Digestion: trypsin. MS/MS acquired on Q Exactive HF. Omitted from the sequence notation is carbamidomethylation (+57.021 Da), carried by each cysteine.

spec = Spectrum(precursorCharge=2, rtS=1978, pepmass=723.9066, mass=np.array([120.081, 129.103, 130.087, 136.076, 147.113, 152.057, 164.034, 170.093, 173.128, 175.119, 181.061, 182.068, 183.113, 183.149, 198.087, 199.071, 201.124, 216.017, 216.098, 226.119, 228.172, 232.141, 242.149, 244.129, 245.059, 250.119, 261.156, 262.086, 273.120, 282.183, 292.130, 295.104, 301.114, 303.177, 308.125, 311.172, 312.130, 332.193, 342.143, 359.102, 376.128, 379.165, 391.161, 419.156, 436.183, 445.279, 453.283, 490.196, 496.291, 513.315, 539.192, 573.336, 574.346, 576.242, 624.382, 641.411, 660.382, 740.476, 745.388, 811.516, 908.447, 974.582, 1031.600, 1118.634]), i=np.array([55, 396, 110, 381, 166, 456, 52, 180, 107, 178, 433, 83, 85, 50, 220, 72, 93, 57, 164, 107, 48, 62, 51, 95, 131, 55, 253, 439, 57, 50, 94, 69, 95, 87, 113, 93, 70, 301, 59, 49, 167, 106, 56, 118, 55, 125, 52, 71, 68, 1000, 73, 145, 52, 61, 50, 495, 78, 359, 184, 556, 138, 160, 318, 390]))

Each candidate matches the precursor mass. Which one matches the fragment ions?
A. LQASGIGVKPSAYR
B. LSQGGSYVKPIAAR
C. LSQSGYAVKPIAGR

Select C (LSQSGYAVKPIAGR).

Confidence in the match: near certain, 99%
Labelled peaks: y1 = 175.119 | y2 = 232.141 | y3 = 303.177 | y5 = 513.315 | y6 = 641.411 | y7 = 740.476 | y8 = 811.516 | y9 = 974.582 | y10 = 1031.600 | y11 = 1118.634 | b2 = 201.124 | y5-NH3 = 496.291 | y6-NH3 = 624.382 | b2-H2O = 183.113 | b3-H2O = 311.172 | a2 = 173.128 | internal SQ-H2O = 198.087 | internal SQ = 216.098 | internal VK = 228.172 | internal IAG = 242.149 | internal QSG = 273.120 | internal PIA = 282.183 | internal GYA = 292.130 | internal SGY = 308.125 | internal QSGY = 436.183 | immonium Y = 136.076
Looks chimeric with: NM[Oxidation]NYYGDGAIANK (2+), giving y1 = 147.113 | y2 = 261.156 | b2 = 262.086 | y3 = 332.193 | b3 = 376.128 | y4 = 445.279 | b4 = 539.192 | y6 = 573.336 | y8 = 745.388 | y9 = 908.447